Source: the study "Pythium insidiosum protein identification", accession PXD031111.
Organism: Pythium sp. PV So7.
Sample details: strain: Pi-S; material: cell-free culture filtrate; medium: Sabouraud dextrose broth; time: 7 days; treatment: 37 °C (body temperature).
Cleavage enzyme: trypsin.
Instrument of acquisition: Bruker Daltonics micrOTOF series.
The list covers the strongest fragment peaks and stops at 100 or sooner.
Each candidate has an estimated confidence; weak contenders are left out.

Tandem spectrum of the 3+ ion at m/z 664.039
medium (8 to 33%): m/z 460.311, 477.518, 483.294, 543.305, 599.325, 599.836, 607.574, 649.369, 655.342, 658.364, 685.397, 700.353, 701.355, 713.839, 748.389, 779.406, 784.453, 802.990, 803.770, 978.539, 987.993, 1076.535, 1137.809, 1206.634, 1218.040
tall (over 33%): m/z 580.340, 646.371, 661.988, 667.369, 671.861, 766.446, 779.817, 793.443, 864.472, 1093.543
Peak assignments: 460.311 (y4+); 646.371 (y6+ +GE); 793.443 (y7+ +F); 864.472 (y8+ +A); 978.539 (y9+ +N); 1093.543 (y10+ +D); 1206.634 (y11+ +L); 483.294 (b5+); 685.397 (b7+ +TT); 784.453 (b8+ +V); 1076.535 (y10-NH3+); 667.369 (b7-H2O+); 766.446 (b8-H2O+); 658.364 (p-NH3+++)
Leading candidate: LQAAVTTVLDNAFGEVLTK
Certainty: 0.99
Close rivals: none found
Calculated mass: 1989.0783 Da; Backbone bonds with an ion: 9 of 18; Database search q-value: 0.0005; Protein: Glycoside hydrolase family 5 domain-containing protein (P43SY_007086, A0AAD5Q9S7); Order not shown by the fragments: L1-V5, G14-E15, V16-K19